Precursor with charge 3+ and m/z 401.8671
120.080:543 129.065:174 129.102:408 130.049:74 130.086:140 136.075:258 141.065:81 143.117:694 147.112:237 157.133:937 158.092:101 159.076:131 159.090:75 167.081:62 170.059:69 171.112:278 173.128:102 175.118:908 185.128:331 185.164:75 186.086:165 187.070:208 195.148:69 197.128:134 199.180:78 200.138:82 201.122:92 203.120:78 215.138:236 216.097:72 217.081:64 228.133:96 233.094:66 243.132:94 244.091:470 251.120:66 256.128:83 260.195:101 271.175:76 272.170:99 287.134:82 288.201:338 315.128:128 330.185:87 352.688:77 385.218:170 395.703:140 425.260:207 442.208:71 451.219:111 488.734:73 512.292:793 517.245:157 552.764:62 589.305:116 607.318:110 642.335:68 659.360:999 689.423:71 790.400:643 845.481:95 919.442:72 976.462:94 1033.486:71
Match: VAGGEMFSHLR
Reliability: confident
PTMs: none
Monoisotopic mass: 1202.5866 Da
Share of listed intensity explained: 62%
Cleavages seen: 10 of 10
Organism: Mus musculus
Termini: one end was not made by the enzyme
Assigned peaks: y5 at 659.360; y1 at 175.118; y4 at 512.292; a2 at 143.117; y6 at 790.400; F immonium at 120.080; int GGE at 244.091; y2 at 288.201; b2 at 171.112; int GE at 187.070; y3 at 425.260; int AG at 129.065; int AGG at 186.086; y9++ at 517.245; y6++ at 395.703; int GE-CO at 159.076; int AGGE at 315.128; y7-H2O++ at 451.219; y1-NH3 at 158.092; b3 at 228.133; y8 at 976.462; y5++ at 330.185; a3 at 200.138; y2-NH3 at 271.175; y8++ at 488.734; y7 at 919.442; y9 at 1033.486; y5-NH3 at 642.335; y10++ at 552.764

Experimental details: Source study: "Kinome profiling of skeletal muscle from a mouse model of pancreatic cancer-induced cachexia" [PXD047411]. Sample source (organism): Mus musculus. Digestion: trypsin. Mass spectrometer Q Exactive HF, fragmentation HCD.